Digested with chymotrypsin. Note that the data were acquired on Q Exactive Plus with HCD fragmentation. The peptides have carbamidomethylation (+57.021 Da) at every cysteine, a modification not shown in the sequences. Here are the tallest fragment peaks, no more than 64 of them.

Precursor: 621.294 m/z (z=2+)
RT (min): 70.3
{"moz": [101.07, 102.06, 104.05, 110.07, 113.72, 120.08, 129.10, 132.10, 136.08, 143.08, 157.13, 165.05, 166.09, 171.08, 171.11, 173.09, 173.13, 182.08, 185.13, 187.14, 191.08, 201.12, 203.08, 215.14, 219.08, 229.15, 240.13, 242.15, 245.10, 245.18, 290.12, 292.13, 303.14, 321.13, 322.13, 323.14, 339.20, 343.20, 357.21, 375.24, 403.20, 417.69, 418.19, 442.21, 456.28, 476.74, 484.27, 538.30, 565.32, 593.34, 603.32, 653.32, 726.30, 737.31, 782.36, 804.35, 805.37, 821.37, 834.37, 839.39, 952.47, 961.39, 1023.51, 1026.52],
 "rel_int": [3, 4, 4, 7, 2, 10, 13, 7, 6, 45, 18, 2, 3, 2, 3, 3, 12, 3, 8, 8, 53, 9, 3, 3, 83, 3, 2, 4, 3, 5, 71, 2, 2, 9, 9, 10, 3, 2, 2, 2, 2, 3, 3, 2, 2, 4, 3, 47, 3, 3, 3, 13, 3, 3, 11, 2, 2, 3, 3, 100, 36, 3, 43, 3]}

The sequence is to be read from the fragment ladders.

Precursor m/z 621.294 at 2+ works out to 1240.573 Da neutral mass.

The y ladder begins at 19.018 (water plus a proton) and is read from the C-terminus:
y1 132.10: +113.08 = L/I
y3 375.24: +243.14 = a gap that may be D + K, or R + S (this step gives no order)
y4 538.30: +163.06 = Y
y5 653.32: +115.02 = D
y6 782.36: +129.04 = E
y7 839.39: +57.03 = G
y8 952.47: +113.08 = L/I
y9 1023.51: +71.04 = A
End of the y ladder to MH+: 218.07 = a gap that may be A + M(+15.99), or M + S (this step gives no order)

b series from the N-terminal end, starting value H+ (1.007):
b2 219.08: +218.07 = a gap that may be A + M(+15.99), or M + S (this step gives no order)
b3 290.12: +71.04 = A
b4 403.20: +113.08 = L/I

The steps fix (218.07 Da)ALGEDY(243.14 Da)L, where a mass stands for residues that they leave open. Any L could be I.

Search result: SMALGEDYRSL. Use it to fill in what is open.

Gap 218.07 -> SM (218.073)
Gap 243.14 -> RS (243.133)
The peptide's calculated mass is 1240.576 Da.

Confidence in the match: firm
Peak assignments: imm. E at 102.06; imm. M at 104.05; y1 at 132.10; imm. Y at 136.08; internal-AL-CO at 157.13; internal-LG at 171.11; internal-AL at 185.13; a2 at 191.08; y2-H2O at 201.12; internal-MA at 203.08; b2 at 219.08; internal-ALG at 242.15; b3 at 290.12; y3 at 375.24; b4 at 403.20; b5-H2O at 442.21; y8 2+ at 476.74; y4 at 538.30; y5 at 653.32; y6 at 782.36; y7-H2O at 821.37; y7 at 839.39; y8 at 952.47; y9 at 1023.51